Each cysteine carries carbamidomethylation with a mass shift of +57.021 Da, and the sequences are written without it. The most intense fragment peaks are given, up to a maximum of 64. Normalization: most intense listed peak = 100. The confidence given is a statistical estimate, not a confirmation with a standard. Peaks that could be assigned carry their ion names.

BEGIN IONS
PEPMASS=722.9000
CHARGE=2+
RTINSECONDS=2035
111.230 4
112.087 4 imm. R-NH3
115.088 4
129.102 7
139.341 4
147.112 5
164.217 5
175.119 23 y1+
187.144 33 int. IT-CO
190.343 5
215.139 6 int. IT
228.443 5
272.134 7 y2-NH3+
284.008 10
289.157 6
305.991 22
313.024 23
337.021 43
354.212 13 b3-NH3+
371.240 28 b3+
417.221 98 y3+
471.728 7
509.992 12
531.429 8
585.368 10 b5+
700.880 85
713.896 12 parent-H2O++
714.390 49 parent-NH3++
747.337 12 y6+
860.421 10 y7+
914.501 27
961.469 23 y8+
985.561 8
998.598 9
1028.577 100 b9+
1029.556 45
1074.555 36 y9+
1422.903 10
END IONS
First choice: KNKITITNDQNR
Reliability: high
Alternative assignments: none in contention
PTMs: none
Formula: C59H105N21O21
Theoretical neutral mass: 1443.7794 Da
Mass error: +4.2 ppm
Matched intensity: 57%
From protein: Endoplasmic reticulum chaperone BiP (HSPA5, P11021)
Residues: 521-532
Organism: Homo sapiens
Observed mass: 1443.785 Da

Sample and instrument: The sample comes from Homo sapiens. These are HCD spectra.